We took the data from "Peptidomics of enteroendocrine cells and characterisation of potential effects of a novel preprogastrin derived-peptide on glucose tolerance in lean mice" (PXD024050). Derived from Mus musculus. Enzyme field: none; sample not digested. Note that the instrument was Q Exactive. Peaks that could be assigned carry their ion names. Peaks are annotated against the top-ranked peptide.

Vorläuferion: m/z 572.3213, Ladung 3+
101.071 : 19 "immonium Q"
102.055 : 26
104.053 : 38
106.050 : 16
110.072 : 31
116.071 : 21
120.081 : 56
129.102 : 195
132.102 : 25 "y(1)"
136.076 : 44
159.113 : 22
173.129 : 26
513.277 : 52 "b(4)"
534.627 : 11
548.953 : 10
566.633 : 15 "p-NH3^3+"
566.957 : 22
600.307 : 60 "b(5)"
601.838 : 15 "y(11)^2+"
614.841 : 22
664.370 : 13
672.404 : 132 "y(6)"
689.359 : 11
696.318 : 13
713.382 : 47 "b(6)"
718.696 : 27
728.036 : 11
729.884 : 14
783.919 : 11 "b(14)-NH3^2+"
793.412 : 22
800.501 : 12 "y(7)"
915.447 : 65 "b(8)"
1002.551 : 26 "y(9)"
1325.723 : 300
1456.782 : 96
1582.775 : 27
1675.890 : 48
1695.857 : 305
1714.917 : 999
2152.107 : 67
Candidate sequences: {"RIQDSLSDKPRVSTL": 0.90}
Modified residues: none
Theoretical neutral mass: 1713.9373 Da
Explained intensity: 16%
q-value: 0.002
Protein's organism: Mus musculus
Residues the ladder does not order: R1-D4, S7-D8, P10-T14